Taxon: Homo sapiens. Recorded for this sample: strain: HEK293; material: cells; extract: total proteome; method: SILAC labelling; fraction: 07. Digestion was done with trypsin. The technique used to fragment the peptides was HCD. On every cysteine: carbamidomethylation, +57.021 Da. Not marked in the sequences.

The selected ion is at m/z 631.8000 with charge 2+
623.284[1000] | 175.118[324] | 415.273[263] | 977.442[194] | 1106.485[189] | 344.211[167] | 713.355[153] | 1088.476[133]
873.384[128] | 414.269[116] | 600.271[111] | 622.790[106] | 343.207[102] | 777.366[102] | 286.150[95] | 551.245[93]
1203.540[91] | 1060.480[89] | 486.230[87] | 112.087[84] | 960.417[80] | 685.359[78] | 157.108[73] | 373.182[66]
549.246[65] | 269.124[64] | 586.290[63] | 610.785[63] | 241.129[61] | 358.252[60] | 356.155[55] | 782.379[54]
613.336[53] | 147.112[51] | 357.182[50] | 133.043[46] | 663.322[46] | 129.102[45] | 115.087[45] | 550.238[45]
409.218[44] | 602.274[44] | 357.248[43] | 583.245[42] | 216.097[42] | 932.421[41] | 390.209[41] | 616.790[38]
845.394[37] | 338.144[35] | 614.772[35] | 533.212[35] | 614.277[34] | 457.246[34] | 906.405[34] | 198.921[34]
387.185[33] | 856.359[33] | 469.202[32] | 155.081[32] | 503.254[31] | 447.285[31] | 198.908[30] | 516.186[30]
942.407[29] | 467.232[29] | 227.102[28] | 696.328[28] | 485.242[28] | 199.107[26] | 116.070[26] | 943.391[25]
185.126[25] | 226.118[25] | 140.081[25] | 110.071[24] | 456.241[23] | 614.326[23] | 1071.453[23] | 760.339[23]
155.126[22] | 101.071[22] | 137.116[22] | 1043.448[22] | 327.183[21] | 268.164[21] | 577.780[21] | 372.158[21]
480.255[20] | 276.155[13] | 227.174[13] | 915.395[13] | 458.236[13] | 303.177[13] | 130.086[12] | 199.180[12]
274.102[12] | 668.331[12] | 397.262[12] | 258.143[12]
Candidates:
1. REAENLCSQR - 0.99
Mods: only the fixed ones | Matched intensity: 60% | Backbone bonds with an ion: 9 of 9 | Source protein: Meckelin (TMEM67, Q5HYA8) | Location: 811-820 | Stretches of unproven order: none
Assigned peaks: 175.12 (y1+) | 303.18 (y2+) | 390.21 (y3+) | 550.24 (y4+) | 663.32 (y5+) | 777.37 (y6+) | 906.41 (y7+) | 977.44 (y8+) | 1106.49 (y9+) | 286.15 (b2+) | 486.23 (b4+) | 600.27 (b5+) | 713.36 (b6+) | 873.38 (b7+) | 960.42 (b8+) | 1088.48 (b9+) | 157.11 (y1-H2O+) | 373.18 (y3-NH3+) | 533.21 (y4-NH3+) | 760.34 (y6-NH3+) | 269.12 (b2-NH3+) | 469.20 (b4-NH3+) | 583.25 (b5-NH3+) | 696.33 (b6-NH3+) | 856.36 (b7-NH3+) | 942.41 (b8-H2O+) | 943.39 (b8-NH3+) | 1071.45 (b9-NH3+) | 458.24 (a4+) | 685.36 (a6+) | 845.39 (a7+) | 932.42 (a8+) | 1060.48 (a9+) | 622.79 (parent-H2O++) | 623.28 (parent-NH3++) | 216.10 (internal SQ) | 101.07 (Imm-Q) | 112.09 (Imm-R-NH3) | 133.04 (Imm-C(cam))